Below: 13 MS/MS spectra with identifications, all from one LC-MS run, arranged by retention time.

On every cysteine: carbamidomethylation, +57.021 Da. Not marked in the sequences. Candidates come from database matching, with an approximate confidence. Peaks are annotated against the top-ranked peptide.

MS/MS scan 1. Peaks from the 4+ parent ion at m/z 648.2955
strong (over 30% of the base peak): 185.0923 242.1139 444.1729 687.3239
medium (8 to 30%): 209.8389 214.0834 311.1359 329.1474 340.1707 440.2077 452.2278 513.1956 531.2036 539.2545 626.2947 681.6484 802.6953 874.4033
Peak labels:
| m/z | ion |
|---|---|
| 185.0923 | b2 |
| 242.1139 | b3 |
| 311.1359 | b4-H2O |
| 329.1474 | b4 |
| 340.1707 | y5++ |
| 440.2077 | y7++ |
| 444.1729 | int. PGSSD |
| 513.1956 | b6-H2O |
| 531.2036 | b6 |
| 687.3239 | y19+++ |
| 802.6953 | y23+++ |
| 874.4033 | y16++ |
Candidate: SPGSSDPSQGSPTSRPGEAETSCRR
Chance of being right: 90%
Error: +2.1 ppm | Intensity explained: 76% | Species: Toxoplasma gondii | Order not fixed by the main ion series: S1-P2, S5-D6, P7-Q9, G10-E18, A19-E20, T21-R25

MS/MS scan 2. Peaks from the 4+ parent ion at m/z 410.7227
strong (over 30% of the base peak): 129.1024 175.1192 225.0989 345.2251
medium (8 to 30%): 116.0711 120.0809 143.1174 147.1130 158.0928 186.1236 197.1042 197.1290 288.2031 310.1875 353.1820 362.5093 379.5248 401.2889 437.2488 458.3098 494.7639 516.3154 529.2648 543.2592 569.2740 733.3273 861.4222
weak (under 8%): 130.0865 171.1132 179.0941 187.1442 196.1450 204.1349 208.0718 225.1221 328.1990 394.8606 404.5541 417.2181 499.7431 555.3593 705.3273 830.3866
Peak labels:
| m/z | ion |
|---|---|
| 120.0809 | Imm-F |
| 143.1174 | int. LG-CO |
| 158.0928 | y1-NH3 |
| 171.1132 | int. LG |
| 175.1192 | y1 |
| 197.1042 | a2 |
| 225.0989 | b2 |
| 288.2031 | y2 |
| 328.1990 | y3-NH3 |
| 345.2251 | y3 |
| 362.5093 | b9+++ |
| 394.8606 | b10+++ |
| 458.3098 | y4 |
| 543.2592 | b9++ |
| 555.3593 | y5 |
Candidate: SHKFNGREEPLGLR
Chance of being right: 90%
Error: +1.6 ppm | Intensity explained: 58% | Order not fixed by the main ion series: S1-H2, K3-E9

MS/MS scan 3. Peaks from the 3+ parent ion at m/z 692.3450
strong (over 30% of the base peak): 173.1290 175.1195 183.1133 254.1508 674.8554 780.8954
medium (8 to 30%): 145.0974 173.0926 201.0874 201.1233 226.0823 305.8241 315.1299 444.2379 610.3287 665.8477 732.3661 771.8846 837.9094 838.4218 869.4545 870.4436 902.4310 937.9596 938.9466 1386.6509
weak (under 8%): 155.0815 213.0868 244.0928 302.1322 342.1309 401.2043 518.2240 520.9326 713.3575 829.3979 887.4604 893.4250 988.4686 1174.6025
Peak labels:
| m/z | ion |
|---|---|
| 145.0974 | int. TA-CO |
| 155.0815 | int. TA-H2O |
| 173.0926 | int. TA |
| 173.1290 | a2 |
| 175.1195 | y1 |
| 183.1133 | b2-H2O |
| 201.0874 | int. AE |
| 201.1233 | b2 |
| 213.0868 | int. PD |
| 226.0823 | int. EN-H2O |
| 244.0928 | int. EN |
| 254.1508 | b3-H2O |
| 302.1322 | int. TAE |
| 315.1299 | int. AEN |
| 342.1309 | int. PDE |
| 401.2043 | b4 |
| 444.2379 | y8++ |
| 610.3287 | y11++ |
| 665.8477 | y12-H2O++ |
| 674.8554 | y12++ |
| 732.3661 | y13++ |
| 771.8846 | y14-H2O++ |
| 780.8954 | y14++ |
| 829.3979 | y15-NH3++ |
| 837.9094 | y15++ |
| 869.4545 | y8-H2O |
| 870.4436 | y8-NH3 |
| 887.4604 | y8 |
| 893.4250 | b17++ |
| 902.4310 | y16++ |
| 937.9596 | y17++ |
| 988.4686 | y18++ |
| 1386.6509 | b13 |
Candidate: VTAENPDEGFKPTSGRVDR
Chance of being right: 99%
Error: +2.5 ppm | Intensity explained: 90% | Order not fixed by the main ion series: G9-K11, P12-T13, S14-V17

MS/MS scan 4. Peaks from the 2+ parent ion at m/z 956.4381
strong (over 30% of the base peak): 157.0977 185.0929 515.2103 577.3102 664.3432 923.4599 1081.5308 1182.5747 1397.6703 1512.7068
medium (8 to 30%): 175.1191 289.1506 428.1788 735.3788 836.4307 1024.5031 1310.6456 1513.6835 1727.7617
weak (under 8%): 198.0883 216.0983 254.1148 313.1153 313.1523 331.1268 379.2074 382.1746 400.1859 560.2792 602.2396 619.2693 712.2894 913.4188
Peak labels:
| m/z | ion |
|---|---|
| 157.0977 | a2 |
| 175.1191 | y1 |
| 185.0929 | b2 |
| 198.0883 | int. SQ-H2O |
| 216.0983 | int. SQ |
| 254.1148 | b3-H2O |
| 313.1153 | int. SQD-H2O |
| 313.1523 | int. PSQ |
| 331.1268 | int. SQD |
| 379.2074 | y3 |
| 382.1746 | b4-H2O |
| 400.1859 | b4 |
| 428.1788 | int. PSQD |
| 515.2103 | b5 |
| 560.2792 | y5-NH3 |
| 577.3102 | y5 |
| 602.2396 | b6 |
| 664.3432 | y6 |
| 712.2894 | b7-H2O |
| 735.3788 | y7 |
| 836.4307 | y8 |
| 923.4599 | y9 |
| 1024.5031 | y10 |
| 1081.5308 | y11 |
| 1182.5747 | y12 |
| 1310.6456 | y13 |
| 1397.6703 | y14 |
| 1512.7068 | y15 |
| 1727.7617 | y17 |
Candidate: SPSQDSQTGTSTASPTGFR
Chance of being right: 99%
Error: +0.5 ppm | Intensity explained: 94% | Species: Toxoplasma gondii | Order not fixed by the main ion series: S1-P2, S3-Q4, P15-T16, G17-F18

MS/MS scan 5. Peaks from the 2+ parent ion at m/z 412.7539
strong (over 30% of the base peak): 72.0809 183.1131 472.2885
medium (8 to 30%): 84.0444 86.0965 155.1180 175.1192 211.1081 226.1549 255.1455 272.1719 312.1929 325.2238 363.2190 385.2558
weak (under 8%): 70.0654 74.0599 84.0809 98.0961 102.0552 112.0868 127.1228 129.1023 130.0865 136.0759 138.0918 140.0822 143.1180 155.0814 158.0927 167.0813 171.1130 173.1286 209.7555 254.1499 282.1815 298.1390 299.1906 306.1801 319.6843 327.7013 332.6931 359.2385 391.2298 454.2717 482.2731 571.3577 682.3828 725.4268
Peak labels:
| m/z | ion |
|---|---|
| 70.0654 | Imm-P |
| 72.0809 | Imm-V |
| 84.0444 | Imm-E-H2O |
| 84.0809 | Imm-K-NH3 |
| 102.0552 | Imm-E |
| 112.0868 | Imm-R-NH3 |
| 158.0927 | y1-NH3 |
| 175.1192 | y1 |
| 226.1549 | b2 |
| 255.1455 | y2-NH3 |
| 272.1719 | y2 |
| 454.2717 | b4 |
Candidate: KPEVVPR
Chance of being right: 85%
Error: +2.0 ppm | Intensity explained: 41% | Species: Toxoplasma gondii | Order not fixed by the main ion series: K1-P2, E3-V4

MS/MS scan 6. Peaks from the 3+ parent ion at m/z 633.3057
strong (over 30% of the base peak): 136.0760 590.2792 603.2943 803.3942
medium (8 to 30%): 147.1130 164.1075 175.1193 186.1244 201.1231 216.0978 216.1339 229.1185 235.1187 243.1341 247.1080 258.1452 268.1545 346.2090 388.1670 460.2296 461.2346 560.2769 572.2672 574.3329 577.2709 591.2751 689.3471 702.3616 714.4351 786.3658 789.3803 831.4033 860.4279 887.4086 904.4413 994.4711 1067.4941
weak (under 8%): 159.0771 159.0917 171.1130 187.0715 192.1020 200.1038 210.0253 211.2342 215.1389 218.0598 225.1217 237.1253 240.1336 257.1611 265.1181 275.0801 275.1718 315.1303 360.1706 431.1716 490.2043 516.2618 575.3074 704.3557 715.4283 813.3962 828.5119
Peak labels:
| m/z | ion |
|---|---|
| 136.0760 | Imm-Y |
| 147.1130 | y1 |
| 159.0771 | int. DA-CO |
| 171.1130 | int. GI |
| 186.1244 | int. KG |
| 187.0715 | int. DA |
| 200.1038 | int. AQ |
| 201.1231 | int. VE-CO |
| 216.0978 | int. TN |
| 216.1339 | b2 |
| 218.0598 | int. GC |
| 229.1185 | int. VE |
| 237.1253 | int. YT-CO |
| 247.1080 | int. YT-H2O |
| 257.1611 | y2-H2O |
| 258.1452 | y2-NH3 |
| 265.1181 | int. YT |
| 275.0801 | int. GCG |
| 275.1718 | y2 |
| 315.1303 | int. DAQ |
| 346.2090 | y3 |
| 388.1670 | int. GCGI |
| 461.2346 | y4 |
| 490.2043 | b5 |
| 572.2672 | y5-H2O |
| 590.2792 | y5 |
| 603.2943 | b6 |
| 689.3471 | y6 |
| 702.3616 | b7 |
| 786.3658 | y7-NH3 |
| 803.3942 | y7 |
| 813.3962 | b8-H2O |
| 831.4033 | b8 |
| 887.4086 | y8-NH3 |
| 904.4413 | y8 |
| 994.4711 | b9 |
| 1067.4941 | y9 |
Candidate: SKGCGIVEYTNVEDAQK
Chance of being right: 99%
Error: +3.4 ppm | Intensity explained: 76% | Species: Toxoplasma gondii | Order not fixed by the main ion series: S1-K2, G3-G5

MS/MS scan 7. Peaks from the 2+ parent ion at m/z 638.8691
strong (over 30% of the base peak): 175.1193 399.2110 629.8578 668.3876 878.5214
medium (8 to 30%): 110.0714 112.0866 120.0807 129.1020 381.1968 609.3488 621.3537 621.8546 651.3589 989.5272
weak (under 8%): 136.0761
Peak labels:
| m/z | ion |
|---|---|
| 112.0866 | Imm-R-NH3 |
| 175.1193 | y1 |
| 381.1968 | b3-H2O |
| 399.2110 | b3 |
| 609.3488 | b5 |
| 629.8578 | parent-H2O++ |
| 651.3589 | y5-NH3 |
| 668.3876 | y5 |
| 878.5214 | y7 |
| 989.5272 | b8 |
Candidate: QNRPIPPWIR
Chance of being right: 90%
Error: +2.8 ppm | Intensity explained: 83% | Order not fixed by the main ion series: Q1-R3, P4-I5, P6-W8

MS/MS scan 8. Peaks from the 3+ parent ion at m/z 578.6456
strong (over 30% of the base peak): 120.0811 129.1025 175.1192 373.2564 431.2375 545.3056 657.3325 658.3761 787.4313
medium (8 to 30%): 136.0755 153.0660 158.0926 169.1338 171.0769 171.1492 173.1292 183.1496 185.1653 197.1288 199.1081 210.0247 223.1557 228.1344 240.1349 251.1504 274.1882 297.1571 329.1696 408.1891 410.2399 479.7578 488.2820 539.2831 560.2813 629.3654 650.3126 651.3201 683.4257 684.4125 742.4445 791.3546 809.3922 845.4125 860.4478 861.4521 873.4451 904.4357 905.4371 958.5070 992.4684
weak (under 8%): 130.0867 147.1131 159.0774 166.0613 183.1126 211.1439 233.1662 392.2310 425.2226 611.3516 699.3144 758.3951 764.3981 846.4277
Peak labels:
| m/z | ion |
|---|---|
| 120.0811 | Imm-F |
| 158.0926 | y1-NH3 |
| 175.1192 | y1 |
| 199.1081 | b2-NH3 |
| 329.1696 | y6++ |
| 431.2375 | y4 |
| 560.2813 | y5 |
| 611.3516 | b7-H2O |
| 629.3654 | b7 |
| 657.3325 | y6 |
| 742.4445 | b8 |
| 845.4125 | y8 |
Candidate: SKGVGTVLFSTPEGAQR
Chance of being right: 90%
Error: +2.4 ppm | Intensity explained: 33% | Species: Toxoplasma gondii | Order not fixed by the main ion series: S1-V7, S10-T11, G14-Q16
Another precursor seems to contribute: EGKLECTEELGDVVR, 3+, precursor 578.62. Ions: y2 274.1882, y3 373.2564, y4 488.2820, y5 545.3056, y7 787.4313

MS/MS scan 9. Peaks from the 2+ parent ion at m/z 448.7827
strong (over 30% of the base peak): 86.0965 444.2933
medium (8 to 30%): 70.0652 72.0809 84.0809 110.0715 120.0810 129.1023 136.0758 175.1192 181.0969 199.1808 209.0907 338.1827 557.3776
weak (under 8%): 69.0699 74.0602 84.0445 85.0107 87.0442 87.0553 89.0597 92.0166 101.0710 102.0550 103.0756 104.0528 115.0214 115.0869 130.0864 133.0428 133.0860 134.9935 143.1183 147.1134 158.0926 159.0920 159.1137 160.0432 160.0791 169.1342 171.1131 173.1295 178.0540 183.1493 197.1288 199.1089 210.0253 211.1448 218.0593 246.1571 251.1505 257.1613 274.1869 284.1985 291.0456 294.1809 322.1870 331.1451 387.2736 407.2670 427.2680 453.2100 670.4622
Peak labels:
| m/z | ion |
|---|---|
| 70.0652 | Imm-P |
| 72.0809 | Imm-V |
| 84.0445 | Imm-E-H2O |
| 86.0965 | Imm-L/I |
| 102.0550 | a1 |
| 143.1183 | int. IG-CO |
| 158.0926 | y1-NH3 |
| 171.1131 | int. IG |
| 175.1192 | y1 |
| 183.1493 | int. PL-CO |
| 199.1089 | a2 |
| 209.0907 | b2-H2O |
| 211.1448 | int. PL |
| 257.1613 | y2-NH3 |
| 274.1869 | y2 |
| 284.1985 | int. LIG |
| 387.2736 | y3 |
| 427.2680 | y4-NH3 |
| 444.2933 | y4 |
| 557.3776 | y5 |
| 670.4622 | y6 |
Candidate: EPLIGLVR
Chance of being right: 99%
Error: +1.9 ppm | Intensity explained: 60% | Species: Toxoplasma gondii | Order not fixed by the main ion series: E1-P2

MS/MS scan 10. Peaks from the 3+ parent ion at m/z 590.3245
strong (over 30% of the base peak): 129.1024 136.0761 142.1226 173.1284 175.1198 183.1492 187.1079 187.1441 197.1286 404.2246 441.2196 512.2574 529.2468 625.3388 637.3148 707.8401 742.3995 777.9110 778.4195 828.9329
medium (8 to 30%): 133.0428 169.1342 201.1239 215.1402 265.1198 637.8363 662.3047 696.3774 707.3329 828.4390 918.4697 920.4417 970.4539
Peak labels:
| m/z | ion |
|---|---|
| 175.1198 | y1 |
| 187.1441 | a2 |
| 197.1286 | b2-H2O |
| 215.1402 | b2 |
| 404.2246 | y3 |
| 662.3047 | y5 |
| 742.3995 | y12++ |
| 777.9110 | y13++ |
| 778.4195 | y13++ isotope |
| 828.4390 | y14++ |
Candidate: LTAPIQVLRDEETQR
Chance of being right: 90%
Error: +2.1 ppm | Intensity explained: 38% | Species: Toxoplasma gondii | Order not fixed by the main ion series: P4-D10, T13-Q14

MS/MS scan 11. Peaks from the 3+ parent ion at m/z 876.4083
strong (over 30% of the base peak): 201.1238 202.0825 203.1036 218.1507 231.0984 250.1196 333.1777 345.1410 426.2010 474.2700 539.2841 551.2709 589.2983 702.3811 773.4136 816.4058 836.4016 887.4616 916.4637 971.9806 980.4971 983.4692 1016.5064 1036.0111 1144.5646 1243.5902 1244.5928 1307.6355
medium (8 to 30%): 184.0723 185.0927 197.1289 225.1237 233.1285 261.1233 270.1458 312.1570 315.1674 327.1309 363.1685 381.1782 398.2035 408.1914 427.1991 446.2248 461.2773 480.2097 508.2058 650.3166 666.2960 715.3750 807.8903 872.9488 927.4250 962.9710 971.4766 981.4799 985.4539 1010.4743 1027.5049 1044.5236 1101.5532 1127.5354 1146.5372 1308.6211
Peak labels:
| m/z | ion |
|---|---|
| 201.1238 | b2 |
| 474.2700 | y4 |
| 589.2983 | y5 |
| 702.3811 | y6 |
| 773.4136 | y7 |
| 887.4616 | y8 |
| 1016.5064 | y9 |
| 1127.5354 | y10-NH3 |
| 1144.5646 | y10 |
| 1307.6355 | y11 |
Candidate: SLADFCSPSNQLYQENALDALDR
Chance of being right: 90%
Error: +2.3 ppm | Intensity explained: 18% | Order not fixed by the main ion series: S1-L2, A3-L12, A20-R23

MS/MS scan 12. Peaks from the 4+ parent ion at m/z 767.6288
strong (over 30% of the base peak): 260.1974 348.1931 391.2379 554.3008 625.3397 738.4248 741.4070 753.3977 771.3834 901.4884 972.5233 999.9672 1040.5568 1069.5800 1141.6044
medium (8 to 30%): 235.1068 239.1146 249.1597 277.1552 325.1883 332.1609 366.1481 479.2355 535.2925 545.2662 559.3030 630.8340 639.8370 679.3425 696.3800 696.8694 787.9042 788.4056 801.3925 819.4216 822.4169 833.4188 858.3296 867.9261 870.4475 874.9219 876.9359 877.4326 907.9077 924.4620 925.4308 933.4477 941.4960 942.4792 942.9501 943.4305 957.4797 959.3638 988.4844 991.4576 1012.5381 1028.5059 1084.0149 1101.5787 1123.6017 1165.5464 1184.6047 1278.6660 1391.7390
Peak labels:
| m/z | ion |
|---|---|
| 235.1068 | int. AY |
| 239.1146 | int. TH |
| 249.1597 | int. YI-CO |
| 260.1974 | y2 |
| 277.1552 | int. YI |
| 332.1609 | int. PAY |
| 348.1931 | int. AYI |
| 366.1481 | int. AYM |
| 391.2379 | y3 |
| 479.2355 | int. IAYM |
| 535.2925 | y9++ |
| 554.3008 | y4 |
| 559.3030 | b5 |
| 625.3397 | y5 |
| 630.8340 | b12-H2O++ |
| 639.8370 | b12++ |
| 679.3425 | int. PAYIAY |
| 696.3800 | b13++ |
| 738.4248 | y6 |
| 753.3977 | b14++ |
| 771.3834 | b7 |
| 833.4188 | b15++ |
| 867.9261 | b16-H2O++ |
| 870.4475 | b8 |
| 876.9359 | b16++ |
| 877.4326 | b16++ isotope |
| 901.4884 | y7 |
| 924.4620 | b9-NH3 |
| 933.4477 | b17-H2O++ |
| 941.4960 | b9 |
| 972.5233 | y8 |
| 991.4576 | b18-NH3++ |
| 999.9672 | b18++ |
| 1040.5568 | b10 |
| 1069.5800 | y9 |
| 1084.0149 | b20++ |
| 1123.6017 | b11-H2O |
| 1141.6044 | b11 |
| 1165.5464 | b21++ |
| 1184.6047 | y10 |
| 1278.6660 | b12 |
| 1391.7390 | b13 |
Candidate: IAMSRPDVAVTHINCSMDPAYIAYMLK
Chance of being right: 99%
Error: +2.0 ppm | Intensity explained: 77% | Species: Toxoplasma gondii | Order not fixed by the main ion series: I1-R5, P6-D7, L26-K27

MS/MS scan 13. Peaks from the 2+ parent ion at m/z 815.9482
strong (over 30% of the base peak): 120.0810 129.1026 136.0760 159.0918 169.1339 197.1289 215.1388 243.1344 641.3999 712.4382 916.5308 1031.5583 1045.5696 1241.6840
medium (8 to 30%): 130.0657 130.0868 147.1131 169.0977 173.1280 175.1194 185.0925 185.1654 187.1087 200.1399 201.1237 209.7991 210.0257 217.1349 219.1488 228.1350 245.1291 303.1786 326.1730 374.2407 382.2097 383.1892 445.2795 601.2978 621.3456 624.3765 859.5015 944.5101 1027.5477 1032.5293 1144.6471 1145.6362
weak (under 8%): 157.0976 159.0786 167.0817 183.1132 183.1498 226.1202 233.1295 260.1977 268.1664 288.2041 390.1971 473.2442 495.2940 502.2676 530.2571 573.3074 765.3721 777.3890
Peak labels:
| m/z | ion |
|---|---|
| 120.0810 | Imm-F |
| 129.1026 | y1-H2O |
| 130.0868 | y1-NH3 |
| 147.1131 | y1 |
| 169.0977 | int. AP |
| 169.1339 | int. PV-CO |
| 197.1289 | int. PV |
| 200.1399 | int. NL-CO |
| 215.1388 | a2 |
| 217.1349 | int. FP-CO |
| 228.1350 | int. NL |
| 243.1344 | b2 |
| 245.1291 | int. FP |
| 260.1977 | y2 |
| 268.1664 | int. APV |
| 326.1730 | int. PVE |
| 374.2407 | y3 |
| 382.2097 | int. PVAN |
| 390.1971 | b3 |
| 445.2795 | y4 |
| 473.2442 | int. EFPV |
| 495.2940 | int. PVANL |
| 601.2978 | int. PVEGFA |
| 621.3456 | y12++ |
| 624.3765 | y6-NH3 |
| 641.3999 | y6 |
| 712.4382 | y7 |
| 859.5015 | y8 |
| 916.5308 | y9 |
| 1027.5477 | y10-H2O |
| 1045.5696 | y10 |
| 1144.6471 | y11 |
| 1241.6840 | y12 |
Candidate: LEFPVEGFAPVANLK
Chance of being right: 99%
Error: +3.2 ppm | Intensity explained: 74% | Species: Toxoplasma gondii | Order not fixed by the main ion series: L1-E2, P10-V11

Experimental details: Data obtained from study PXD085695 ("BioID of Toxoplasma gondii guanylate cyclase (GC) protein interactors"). Biological source: Toxoplasma gondii RH. The study looks for proteins that interact with the Toxoplasma gondii guanylate cyclase (GC) complex using BioID proximity labeling. Tachyzoites expressing endogenously tagged GC-BirA-3HA and parental untagged tachyzoites were labeled with biotin, and biotinylated proteins were captured on streptavidin beads and identified by LC-MS/MS, with two biological replicates per line. The proteins had been digested by trypsin. The spectra were recorded on Q Exactive.